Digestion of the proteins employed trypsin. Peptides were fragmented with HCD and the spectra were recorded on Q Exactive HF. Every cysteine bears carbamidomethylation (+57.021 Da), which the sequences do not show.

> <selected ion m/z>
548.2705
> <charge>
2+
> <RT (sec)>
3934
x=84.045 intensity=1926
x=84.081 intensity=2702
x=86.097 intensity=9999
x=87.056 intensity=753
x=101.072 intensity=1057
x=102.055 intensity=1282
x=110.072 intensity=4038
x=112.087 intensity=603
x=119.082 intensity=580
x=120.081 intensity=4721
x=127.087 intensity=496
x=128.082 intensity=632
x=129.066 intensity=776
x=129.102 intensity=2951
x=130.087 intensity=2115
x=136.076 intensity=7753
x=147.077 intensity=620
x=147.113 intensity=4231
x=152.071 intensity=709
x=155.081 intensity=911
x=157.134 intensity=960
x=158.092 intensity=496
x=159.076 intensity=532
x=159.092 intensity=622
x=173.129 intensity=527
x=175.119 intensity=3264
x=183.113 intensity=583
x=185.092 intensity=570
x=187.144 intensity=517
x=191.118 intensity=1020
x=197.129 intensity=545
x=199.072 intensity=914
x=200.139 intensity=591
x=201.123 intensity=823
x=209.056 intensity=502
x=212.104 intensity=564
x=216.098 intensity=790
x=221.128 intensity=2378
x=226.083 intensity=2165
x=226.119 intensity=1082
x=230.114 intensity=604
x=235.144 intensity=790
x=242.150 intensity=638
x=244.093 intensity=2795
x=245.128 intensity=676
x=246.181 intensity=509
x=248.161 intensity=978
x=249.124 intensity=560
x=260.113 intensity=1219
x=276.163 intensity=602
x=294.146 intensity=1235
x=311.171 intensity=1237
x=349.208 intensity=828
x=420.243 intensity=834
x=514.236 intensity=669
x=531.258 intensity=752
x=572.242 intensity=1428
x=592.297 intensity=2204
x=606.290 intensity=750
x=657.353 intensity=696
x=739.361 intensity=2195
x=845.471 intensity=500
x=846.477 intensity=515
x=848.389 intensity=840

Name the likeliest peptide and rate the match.
1. ENIFGDATTK (0.99)

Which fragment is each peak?
147.11 (y1+), 248.16 (y2+), 349.21 (y3+), 420.24 (y4+), 592.30 (y6+), 739.36 (y7+), 244.09 (b2+), 848.39 (b8+), 129.10 (y1-H2O+), 130.09 (y1-NH3+), 226.08 (b2-H2O+), 102.06 (a1+), 216.10 (a2+), 84.05 (immonium E-H2O), 84.08 (immonium K-NH3), 86.10 (immonium L/I), 87.06 (immonium N), 120.08 (immonium F)

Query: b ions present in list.
b2 and b8.

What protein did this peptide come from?
Protein kinase C-like 2 (pkc-2, P90980, Caenorhabditis elegans), residues 496 to 505.

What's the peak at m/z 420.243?
m/z 420.243 corresponds to y4+, i.e. the last 4 residues (ATTK), charge 1+.

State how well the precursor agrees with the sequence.
Calculated m/z 548.2695 implies an error of +1.9 ppm.